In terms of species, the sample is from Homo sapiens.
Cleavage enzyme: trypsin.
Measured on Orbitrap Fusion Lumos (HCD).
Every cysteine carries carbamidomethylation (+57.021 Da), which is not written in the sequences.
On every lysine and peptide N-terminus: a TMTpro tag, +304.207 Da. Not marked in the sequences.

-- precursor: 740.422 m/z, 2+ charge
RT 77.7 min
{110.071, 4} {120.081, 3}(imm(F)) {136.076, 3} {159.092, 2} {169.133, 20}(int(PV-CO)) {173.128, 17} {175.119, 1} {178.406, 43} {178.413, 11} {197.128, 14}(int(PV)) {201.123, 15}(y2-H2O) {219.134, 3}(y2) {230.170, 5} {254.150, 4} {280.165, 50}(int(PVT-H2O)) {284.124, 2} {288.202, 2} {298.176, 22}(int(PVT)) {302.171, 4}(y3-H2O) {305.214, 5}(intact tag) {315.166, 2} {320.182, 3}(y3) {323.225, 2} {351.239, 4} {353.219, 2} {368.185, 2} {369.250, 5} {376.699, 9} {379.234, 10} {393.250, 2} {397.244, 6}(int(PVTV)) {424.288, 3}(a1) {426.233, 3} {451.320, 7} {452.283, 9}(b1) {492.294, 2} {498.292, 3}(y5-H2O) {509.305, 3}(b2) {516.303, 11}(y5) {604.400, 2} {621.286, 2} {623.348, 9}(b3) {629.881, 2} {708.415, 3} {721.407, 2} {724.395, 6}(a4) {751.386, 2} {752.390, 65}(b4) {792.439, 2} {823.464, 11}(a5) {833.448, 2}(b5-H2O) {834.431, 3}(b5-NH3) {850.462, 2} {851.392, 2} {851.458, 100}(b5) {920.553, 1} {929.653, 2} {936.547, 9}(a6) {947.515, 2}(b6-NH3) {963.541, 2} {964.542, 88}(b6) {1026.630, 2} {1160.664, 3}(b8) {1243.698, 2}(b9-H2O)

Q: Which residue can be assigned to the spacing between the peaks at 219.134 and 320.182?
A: They sit 101.048 apart, and that matches threonine (T) (residue mass 101.048).

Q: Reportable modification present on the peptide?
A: No reportable modification.

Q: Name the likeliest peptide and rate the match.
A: FGNEVIPVTVT
Reliability: almost certain, 99%

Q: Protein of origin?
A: Acetyl-CoA acetyltransferase, mitochondrial (ACAT1, P24752), residues 231 to 241.

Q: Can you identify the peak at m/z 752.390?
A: For m/z 752.390, the assignment is b4: the first 4 residues (FGNE), charge 1+.

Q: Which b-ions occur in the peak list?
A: b1, b2, b3, b4, b5, b6 and b8.